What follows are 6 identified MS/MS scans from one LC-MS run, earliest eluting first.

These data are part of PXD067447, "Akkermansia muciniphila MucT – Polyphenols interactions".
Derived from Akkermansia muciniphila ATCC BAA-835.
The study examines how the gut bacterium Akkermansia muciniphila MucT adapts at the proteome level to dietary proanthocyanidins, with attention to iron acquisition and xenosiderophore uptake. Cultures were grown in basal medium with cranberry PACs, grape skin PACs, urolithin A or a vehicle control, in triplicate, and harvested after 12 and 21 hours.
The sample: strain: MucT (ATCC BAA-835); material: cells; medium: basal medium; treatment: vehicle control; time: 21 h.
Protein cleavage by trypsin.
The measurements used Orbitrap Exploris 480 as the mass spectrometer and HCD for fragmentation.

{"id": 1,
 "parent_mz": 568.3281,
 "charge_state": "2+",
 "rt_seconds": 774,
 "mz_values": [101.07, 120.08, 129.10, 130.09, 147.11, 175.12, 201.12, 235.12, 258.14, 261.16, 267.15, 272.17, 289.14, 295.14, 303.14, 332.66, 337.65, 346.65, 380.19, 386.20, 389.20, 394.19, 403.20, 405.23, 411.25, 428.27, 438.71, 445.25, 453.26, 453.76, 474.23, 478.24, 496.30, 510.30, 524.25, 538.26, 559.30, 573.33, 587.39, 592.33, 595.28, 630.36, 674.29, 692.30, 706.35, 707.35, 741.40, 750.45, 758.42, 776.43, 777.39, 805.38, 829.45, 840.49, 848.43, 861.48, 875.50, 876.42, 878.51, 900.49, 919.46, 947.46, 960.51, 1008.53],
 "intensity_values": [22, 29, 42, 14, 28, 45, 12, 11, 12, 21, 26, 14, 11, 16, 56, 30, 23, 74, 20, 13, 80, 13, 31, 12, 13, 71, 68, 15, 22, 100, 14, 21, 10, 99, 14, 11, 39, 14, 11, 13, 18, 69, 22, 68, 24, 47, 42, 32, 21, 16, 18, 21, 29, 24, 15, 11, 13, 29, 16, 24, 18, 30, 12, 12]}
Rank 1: SGLQYKVVNK
Confidence: probable, 90%
Modifications: none; Calculated monoisotopic mass: 1134.6397 Da; Neutral mass: 1134.642 Da
Ion assignments: y1-H2O (129.10), y6 (750.45), y1 (147.11), immonium Q (101.07), b7-H2O (758.42), y2 (261.16), b7 (776.43), y7 (878.51), y1-NH3 (130.09), b8 (875.50), b4 (386.20), b3 (258.14), y5 (587.39), y7-NH3 (861.48), y8^2 (496.30)

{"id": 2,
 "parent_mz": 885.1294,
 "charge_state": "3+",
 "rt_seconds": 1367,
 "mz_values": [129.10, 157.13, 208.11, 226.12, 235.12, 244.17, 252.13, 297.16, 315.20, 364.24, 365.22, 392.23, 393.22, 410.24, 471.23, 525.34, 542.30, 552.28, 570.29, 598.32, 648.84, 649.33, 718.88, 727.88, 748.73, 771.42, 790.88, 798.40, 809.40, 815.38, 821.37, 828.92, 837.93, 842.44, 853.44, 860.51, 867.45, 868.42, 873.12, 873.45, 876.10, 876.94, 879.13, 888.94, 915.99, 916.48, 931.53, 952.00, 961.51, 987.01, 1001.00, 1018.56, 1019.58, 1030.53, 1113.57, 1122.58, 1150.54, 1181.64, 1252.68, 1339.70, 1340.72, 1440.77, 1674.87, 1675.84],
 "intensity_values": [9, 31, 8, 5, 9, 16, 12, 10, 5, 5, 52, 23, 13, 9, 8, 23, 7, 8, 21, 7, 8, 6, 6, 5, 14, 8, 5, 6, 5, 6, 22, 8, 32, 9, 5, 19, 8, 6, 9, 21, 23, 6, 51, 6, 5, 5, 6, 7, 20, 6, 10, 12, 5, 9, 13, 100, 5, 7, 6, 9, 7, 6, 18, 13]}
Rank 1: QPAIPSSAAGVPHTSAYSAPHTPLAPK
Confidence: confident, 99%
Modifications: none; Calculated monoisotopic mass: 2652.3660 Da; Neutral mass: 2652.366 Da
Ion assignments: y23^2 (1122.58), prec-H2O^3 (879.13), y16^2 (837.93), y5 (525.34), b4-H2O (392.23), b11-H2O (961.51), y8 (860.51), y16 (1674.87), y2 (244.17), b4-NH3 (393.22), b23^2 (1113.57), y10 (1018.56), b3 (297.16), b4 (410.24), y1-H2O (129.10), y13 (1339.70), PH internal (235.12), y21^2 (1030.53), y16-H2O^2 (828.92), b14-H2O^2 (648.84), b2-H2O (208.11), y11 (1181.64), b13-H2O^2 (598.32), y12 (1252.68), y14 (1440.77), b19-NH3^2 (888.94), b14-NH3^2 (649.33), y20^2 (987.01), y9 (931.53), y18^2 (915.99), b16-H2O^2 (727.88), b17-H2O^2 (809.40), y3 (315.20), b2 (226.12)

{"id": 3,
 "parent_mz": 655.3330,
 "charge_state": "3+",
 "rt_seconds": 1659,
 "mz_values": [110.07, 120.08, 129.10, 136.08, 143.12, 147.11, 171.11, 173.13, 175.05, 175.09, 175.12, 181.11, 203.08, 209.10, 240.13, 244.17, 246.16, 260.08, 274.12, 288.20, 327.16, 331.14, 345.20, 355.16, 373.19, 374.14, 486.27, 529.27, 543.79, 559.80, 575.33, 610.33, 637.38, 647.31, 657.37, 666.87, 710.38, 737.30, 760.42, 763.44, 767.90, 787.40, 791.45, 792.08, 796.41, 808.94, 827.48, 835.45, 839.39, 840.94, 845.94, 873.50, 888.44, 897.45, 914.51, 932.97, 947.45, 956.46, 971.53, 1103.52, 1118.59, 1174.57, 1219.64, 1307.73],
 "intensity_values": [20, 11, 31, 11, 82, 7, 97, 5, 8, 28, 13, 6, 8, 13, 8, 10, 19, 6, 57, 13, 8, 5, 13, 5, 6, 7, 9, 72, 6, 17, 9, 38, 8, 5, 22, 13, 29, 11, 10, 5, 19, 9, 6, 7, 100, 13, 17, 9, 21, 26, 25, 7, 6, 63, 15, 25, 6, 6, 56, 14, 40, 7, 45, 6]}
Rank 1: VACVGDSITFGSGLKPGEAR
Confidence: confident, 99%
Modifications: none; Calculated monoisotopic mass: 1962.9833 Da; Neutral mass: 1962.977 Da
Ion assignments: y16^2 (796.41), b2 (171.11), a2 (143.12), y5 (529.27), y18^2 (897.45), b3 (274.12), y10 (971.53), y12 (1219.64), y11 (1118.59), y12^2 (610.33), y14^2 (710.38), CV-CO internal (175.09), y17^2 (845.94), y19^2 (932.97), y6 (657.37), y2 (246.16), y15^2 (767.90), y8 (827.48), y11^2 (559.80), y9 (914.51), y1 (175.12), y13^2 (666.87), immonium F (120.08), y16-H2O^2 (787.40), y10^2 (486.27), AC internal (175.05), CV internal (203.08), y18-H2O^2 (888.44), PGEA internal (355.16), ACVG internal (331.14)
Another precursor seems to contribute: HAFSMYPIMSK (2+, m/z 656.32): y1 (147.11), b2 (209.10), b6 (737.30), b8 (947.45), y8 (956.46), y9 (1103.52), y10 (1174.57)

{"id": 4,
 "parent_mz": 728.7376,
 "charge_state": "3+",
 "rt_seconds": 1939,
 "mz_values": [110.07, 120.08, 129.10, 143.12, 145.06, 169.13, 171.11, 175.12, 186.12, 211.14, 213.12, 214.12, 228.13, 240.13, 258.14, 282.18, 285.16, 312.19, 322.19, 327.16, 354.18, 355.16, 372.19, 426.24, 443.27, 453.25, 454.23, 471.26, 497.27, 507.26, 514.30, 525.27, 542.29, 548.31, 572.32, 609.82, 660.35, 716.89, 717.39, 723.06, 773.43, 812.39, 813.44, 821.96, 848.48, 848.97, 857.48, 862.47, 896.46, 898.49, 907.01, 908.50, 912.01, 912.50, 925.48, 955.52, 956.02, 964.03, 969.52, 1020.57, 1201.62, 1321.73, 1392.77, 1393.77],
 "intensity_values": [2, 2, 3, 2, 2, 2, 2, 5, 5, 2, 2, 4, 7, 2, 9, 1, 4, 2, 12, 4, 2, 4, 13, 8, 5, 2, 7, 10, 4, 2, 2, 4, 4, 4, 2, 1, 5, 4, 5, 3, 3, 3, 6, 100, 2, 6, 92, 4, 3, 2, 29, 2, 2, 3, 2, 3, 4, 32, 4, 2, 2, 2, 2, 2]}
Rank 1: SGLNVAPIITHRLPYTEFR
Confidence: confident, 99%
Modifications: none; Calculated monoisotopic mass: 2183.1851 Da; Neutral mass: 2183.191 Da
Ion assignments: y13^2 (821.96), y14^2 (857.48), y16^2 (964.03), y15^2 (907.01), b4 (372.19), y2 (322.19), b5 (471.26), b3 (258.14), b5-NH3 (454.23), LN internal (228.13), y14-NH3^2 (848.97), y13-NH3^2 (813.44), NV-CO internal (186.12), y10^2 (660.35), y1 (175.12), y11^2+i (717.39), b4-NH3 (355.16), b6 (542.29), GLN internal (285.16), y16-NH3^2+i (956.02), y11^2 (716.89), NV internal (214.12), b6-NH3 (525.27), y12^2 (773.43), y16-NH3^2 (955.52), y6 (812.39), prec-NH3^3 (723.06), immonium F (120.08), y7 (925.48), GL internal (171.11), b2 (145.06), b4-H2O (354.18), a6 (514.30), b3-H2O (240.13), GL-CO internal (143.12), b5-H2O (453.25), immonium H (110.07), y15-NH3^2 (898.49), PI internal (211.14), y17^2 (1020.57), y9-NH3 (1201.62), y9^2 (609.82), API internal (282.18)

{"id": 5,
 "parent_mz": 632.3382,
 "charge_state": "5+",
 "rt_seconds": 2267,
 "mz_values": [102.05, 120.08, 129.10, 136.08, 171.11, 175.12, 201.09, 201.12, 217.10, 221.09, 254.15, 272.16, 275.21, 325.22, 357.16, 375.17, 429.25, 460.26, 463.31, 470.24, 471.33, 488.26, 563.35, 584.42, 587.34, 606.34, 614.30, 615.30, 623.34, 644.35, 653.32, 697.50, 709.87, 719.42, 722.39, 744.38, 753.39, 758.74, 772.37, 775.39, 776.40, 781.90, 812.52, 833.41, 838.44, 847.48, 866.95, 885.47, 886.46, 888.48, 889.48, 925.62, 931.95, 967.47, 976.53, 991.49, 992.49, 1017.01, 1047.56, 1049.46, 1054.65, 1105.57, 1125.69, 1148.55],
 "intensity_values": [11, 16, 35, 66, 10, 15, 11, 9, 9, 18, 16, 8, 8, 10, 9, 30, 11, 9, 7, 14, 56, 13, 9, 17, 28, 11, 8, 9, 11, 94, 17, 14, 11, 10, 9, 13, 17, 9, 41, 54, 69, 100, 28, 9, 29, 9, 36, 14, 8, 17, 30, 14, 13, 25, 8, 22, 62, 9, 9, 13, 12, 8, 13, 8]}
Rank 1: YFRFSALSEAQGRDYAAVAELDIIPVKK
Confidence: probable, 90%
Modifications: none; Calculated monoisotopic mass: 3156.6608 Da; Neutral mass: 3156.655 Da
Ion assignments: immonium Y (136.08), y4 (471.33), b6 (772.37), y1-H2O (129.10), y7 (812.52), b17^2 (967.47), y5 (584.42), immonium F (120.08), SAL-H2O internal (254.15), y6 (697.50), y8 (925.62), b7 (885.47), y10 (1125.69), a6 (744.38), b16^2 (931.95), y9 (1054.65), immonium E (102.05), PVK internal (325.22), b18^2 (1017.01), y10^2 (563.35), b4 (614.30), SAL internal (272.16), y2 (275.21), y8^2 (463.31)

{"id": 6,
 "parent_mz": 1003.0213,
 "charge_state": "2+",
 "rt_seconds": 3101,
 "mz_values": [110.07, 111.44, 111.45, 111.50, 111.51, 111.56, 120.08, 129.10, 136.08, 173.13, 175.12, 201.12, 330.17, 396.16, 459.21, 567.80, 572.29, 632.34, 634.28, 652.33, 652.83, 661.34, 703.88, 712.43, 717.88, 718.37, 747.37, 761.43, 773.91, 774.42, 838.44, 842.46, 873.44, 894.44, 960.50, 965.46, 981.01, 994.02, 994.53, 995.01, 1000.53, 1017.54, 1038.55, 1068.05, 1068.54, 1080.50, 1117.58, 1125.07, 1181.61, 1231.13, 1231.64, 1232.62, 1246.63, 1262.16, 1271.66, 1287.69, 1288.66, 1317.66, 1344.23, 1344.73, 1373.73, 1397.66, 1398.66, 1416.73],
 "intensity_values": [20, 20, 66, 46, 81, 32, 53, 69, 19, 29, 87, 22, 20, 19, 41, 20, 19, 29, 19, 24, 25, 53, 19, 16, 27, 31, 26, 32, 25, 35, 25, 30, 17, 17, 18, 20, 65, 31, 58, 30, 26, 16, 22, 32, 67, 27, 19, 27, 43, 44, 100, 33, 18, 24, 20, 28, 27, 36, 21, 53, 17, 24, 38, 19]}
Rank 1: TVEEIVAEMLETRLSER
Confidence: probable, 90%
Modifications: none; Calculated monoisotopic mass: 2004.0198 Da; Neutral mass: 2004.028 Da
Ion assignments: y1 (175.12), prec-H2O^2+i (994.53), b4 (459.21), y11-NH3 (1317.66), y13^2+i (774.42), y6 (761.43), prec-H2O^2 (994.02), a2 (173.13), y14^2 (838.44), y13^2 (773.91), b2 (201.12), b3 (330.17), y9^2 (567.80), y12-NH3 (1416.73), y9-NH3 (1117.58), b5 (572.29), y15-NH3^2 (894.44), y7-NH3 (873.44)